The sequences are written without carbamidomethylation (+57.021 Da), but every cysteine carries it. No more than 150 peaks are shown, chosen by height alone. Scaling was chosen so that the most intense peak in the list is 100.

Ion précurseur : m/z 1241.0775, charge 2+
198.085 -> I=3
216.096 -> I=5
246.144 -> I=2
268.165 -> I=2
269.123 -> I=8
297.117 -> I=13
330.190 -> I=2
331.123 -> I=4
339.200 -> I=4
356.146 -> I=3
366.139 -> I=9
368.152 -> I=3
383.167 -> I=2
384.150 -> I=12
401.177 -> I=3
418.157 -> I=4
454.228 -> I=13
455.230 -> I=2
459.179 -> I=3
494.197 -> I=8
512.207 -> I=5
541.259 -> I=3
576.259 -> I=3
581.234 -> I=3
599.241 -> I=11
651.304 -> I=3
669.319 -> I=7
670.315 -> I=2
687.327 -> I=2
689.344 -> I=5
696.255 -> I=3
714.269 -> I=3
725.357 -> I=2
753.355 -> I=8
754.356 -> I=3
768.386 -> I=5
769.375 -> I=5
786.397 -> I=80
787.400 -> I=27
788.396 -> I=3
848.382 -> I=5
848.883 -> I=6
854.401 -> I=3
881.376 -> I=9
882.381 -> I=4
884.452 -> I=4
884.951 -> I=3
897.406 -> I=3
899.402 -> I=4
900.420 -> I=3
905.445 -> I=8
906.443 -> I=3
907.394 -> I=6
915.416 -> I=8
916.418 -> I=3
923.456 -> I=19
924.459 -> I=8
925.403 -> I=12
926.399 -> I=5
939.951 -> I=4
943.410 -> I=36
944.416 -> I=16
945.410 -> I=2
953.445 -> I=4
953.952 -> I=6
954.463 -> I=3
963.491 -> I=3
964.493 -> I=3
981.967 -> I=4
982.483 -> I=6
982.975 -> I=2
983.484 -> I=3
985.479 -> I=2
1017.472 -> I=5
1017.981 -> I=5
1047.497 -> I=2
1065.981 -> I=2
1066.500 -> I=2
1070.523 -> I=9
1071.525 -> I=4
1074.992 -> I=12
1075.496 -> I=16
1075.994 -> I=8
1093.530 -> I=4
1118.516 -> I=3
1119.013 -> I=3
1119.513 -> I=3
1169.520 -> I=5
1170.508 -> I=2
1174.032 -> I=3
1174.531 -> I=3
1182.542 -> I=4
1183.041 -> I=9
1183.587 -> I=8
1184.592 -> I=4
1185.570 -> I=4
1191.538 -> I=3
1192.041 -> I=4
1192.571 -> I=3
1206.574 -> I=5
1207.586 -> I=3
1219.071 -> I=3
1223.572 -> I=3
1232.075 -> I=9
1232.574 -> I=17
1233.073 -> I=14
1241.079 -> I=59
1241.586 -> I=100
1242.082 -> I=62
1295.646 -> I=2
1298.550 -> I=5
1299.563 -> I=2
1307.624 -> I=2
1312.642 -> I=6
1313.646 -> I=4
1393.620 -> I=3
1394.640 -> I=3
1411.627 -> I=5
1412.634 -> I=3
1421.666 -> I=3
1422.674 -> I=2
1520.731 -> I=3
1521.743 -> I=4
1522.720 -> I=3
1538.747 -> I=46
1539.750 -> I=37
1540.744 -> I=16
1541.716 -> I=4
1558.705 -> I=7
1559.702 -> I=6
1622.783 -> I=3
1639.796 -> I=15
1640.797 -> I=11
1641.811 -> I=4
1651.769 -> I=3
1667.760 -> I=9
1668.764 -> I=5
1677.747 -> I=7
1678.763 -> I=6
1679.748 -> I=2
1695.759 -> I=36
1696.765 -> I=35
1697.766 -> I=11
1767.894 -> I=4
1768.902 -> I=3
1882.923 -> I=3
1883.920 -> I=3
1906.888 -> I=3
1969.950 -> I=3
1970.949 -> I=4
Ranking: {"[Gln->pyro-Glu]-QGGASQSDKTPEELFHPLGADSQV": "confident, 99%"}
Modified residues: cyclisation to pyroglutamate on the N-terminus
Elemental formula: C106H161N29O40
Matched intensity: 87%
Bonds covered: 20 of 23
Protein: Solute carrier family 2, facilitated glucose transporter member 1 (SLC2A1, P11166)
Species: Homo sapiens
Precursor neutral mass: 2480.140 Da
Order taken from the database: G2-A4, P11-E12
Annotation:
mz,ion
246.144,y2
576.259,y6
689.344,y7
786.397,y8
923.456,y9
1070.523,y10
1312.642,y12
1538.747,y14
1639.796,y15
1767.894,y16
884.452,y16(2+)
1882.923,y17
1969.950,y18
985.479,y18(2+)
1185.570,y23(2+)
297.117,b4
384.150,b5
512.207,b6
599.241,b7
714.269,b8
943.410,b10
1169.520,b12
1298.550,b13
1411.627,b14
1558.705,b15
1695.759,b16
848.382,b16(2+)
953.445,b18(2+)
981.967,b19(2+)
1017.472,b20(2+)
1074.992,b21(2+)
1118.516,b22(2+)
1182.542,b23(2+)
768.386,y8-18
769.375,y8-17
905.445,y9-18
1295.646,y12-17
1520.731,y14-18
1521.743,y14-17
1622.783,y15-17
366.139,b5-18
494.197,b6-18
581.234,b7-18
696.255,b8-18
925.403,b10-18
1393.620,b14-18
1677.747,b16-18
1065.981,b21-18(2+)
1174.032,b23-17(2+)
198.085,a3
269.123,a4
915.416,a10
1667.760,a16
1232.075,prec-18(2+)
1232.574,prec-17(2+)
1241.079,prec(2+)
216.096,int. SQ
268.165,int. PLG
331.123,int. QSD
339.200,int. PLGA
356.146,int. PEE
418.157,int. SQSD
454.228,int. PLGAD
541.259,int. PLGADS
753.355,int. PEELFH
455.230,int. PLGAD 13C
754.356,int. PEELFH 13C
787.400,y8 13C
788.396,y8 13C2
848.883,b16(2+) 13C
884.951,y16(2+) 13C
906.443,y9-18 13C
916.418,a10 13C
924.459,y9 13C
926.399,b10-18 13C
944.416,b10 13C
953.952,b18(2+) 13C
1017.981,b20(2+) 13C
1071.525,y10 13C
1075.496,b21(2+) 13C
1075.994,b21(2+) 13C2
1119.013,b22(2+) 13C
1119.513,b22(2+) 13C2
1174.531,b23-17(2+) 13C
1183.041,b23(2+) 13C
1233.073,prec-17(2+) 13C
1241.586,prec(2+) 13C
1242.082,prec(2+) 13C2
1299.563,b13 13C
1313.646,y12 13C
1412.634,b14 13C
1539.750,y14 13C
1540.744,y14 13C2
1559.702,b15 13C
1640.797,y15 13C
1641.811,y15 13C2
1668.764,a16 13C
1678.763,b16-18 13C
1696.765,b16 13C
1697.766,b16 13C2
1768.902,y16 13C
1883.920,y17 13C
1970.949,y18 13C

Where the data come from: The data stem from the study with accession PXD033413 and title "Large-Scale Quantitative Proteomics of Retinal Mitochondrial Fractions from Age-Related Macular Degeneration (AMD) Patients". Sampled organism(s): Homo sapiens. Conditions of this sample: material: retinal pigment epithelium, organelle-enriched fraction; clinical group: no AMD (Minnesota Grading System stage 1). The peptides come from proteins digested with trypsin. Mass spectrometer used: Orbitrap Fusion Lumos.